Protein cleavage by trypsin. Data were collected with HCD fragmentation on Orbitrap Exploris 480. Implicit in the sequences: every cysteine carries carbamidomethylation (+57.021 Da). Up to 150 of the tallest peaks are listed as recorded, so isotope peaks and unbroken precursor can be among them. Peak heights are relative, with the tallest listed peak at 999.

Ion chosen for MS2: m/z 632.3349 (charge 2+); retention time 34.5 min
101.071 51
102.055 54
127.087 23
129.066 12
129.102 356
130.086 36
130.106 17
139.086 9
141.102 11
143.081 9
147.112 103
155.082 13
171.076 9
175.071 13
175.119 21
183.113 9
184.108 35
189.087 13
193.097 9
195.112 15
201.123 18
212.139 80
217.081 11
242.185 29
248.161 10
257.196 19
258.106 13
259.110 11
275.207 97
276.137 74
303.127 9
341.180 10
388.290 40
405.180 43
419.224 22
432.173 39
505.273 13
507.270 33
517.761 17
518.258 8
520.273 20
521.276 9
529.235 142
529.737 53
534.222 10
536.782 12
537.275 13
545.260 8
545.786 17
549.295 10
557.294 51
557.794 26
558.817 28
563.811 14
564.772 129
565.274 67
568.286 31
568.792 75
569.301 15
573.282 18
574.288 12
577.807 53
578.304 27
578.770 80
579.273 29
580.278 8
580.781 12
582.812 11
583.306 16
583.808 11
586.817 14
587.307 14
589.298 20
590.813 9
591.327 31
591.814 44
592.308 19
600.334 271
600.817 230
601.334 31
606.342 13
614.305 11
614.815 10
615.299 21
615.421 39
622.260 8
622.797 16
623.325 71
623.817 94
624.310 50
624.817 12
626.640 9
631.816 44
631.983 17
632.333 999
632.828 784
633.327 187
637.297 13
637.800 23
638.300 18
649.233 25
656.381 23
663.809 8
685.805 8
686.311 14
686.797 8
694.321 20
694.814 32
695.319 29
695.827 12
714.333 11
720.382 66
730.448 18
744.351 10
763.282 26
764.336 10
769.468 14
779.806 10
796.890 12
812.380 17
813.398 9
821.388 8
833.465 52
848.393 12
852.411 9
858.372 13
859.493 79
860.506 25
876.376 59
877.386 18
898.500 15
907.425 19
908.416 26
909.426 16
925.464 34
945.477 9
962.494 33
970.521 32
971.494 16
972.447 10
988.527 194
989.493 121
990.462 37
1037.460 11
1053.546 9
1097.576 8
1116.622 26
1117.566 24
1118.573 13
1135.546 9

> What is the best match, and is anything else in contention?
1. M[Oxidation]KEEDNILKK: 0.99

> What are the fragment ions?
102.055: immonium E
129.102: y1-H2O
130.086: y1-NH3
130.106: y1-H2O isotope
147.112: y1
212.139: b2-CH4SO
257.196: y2-H2O
275.207: y2
276.137: b2
341.180: b3-CH4SO
388.290: y3
405.180: b3
534.222: b4
558.817: y9++
600.334: p-CH4SO++
615.421: y5
623.325: p-H2O++
623.817: p-NH3++
632.333: p++
730.448: y6
763.282: b6
812.380: b7-CH4SO
858.372: b7-H2O
859.493: y7
876.376: b7
877.386: b7 isotope
925.464: b8-CH4SO
970.521: y8-H2O
971.494: y8-NH3
988.527: y8
1116.622: y9
1117.566: b9
1118.573: b9 isotope
Likely co-fragmented peptide: SSQEINVGM[Oxidation]KR, charge 2, m/z 632.82; its peaks: b2 175.071, y1 175.119, b4 432.173, y4 507.270, b5 545.260, y5 606.342, y6 720.382, y7 833.465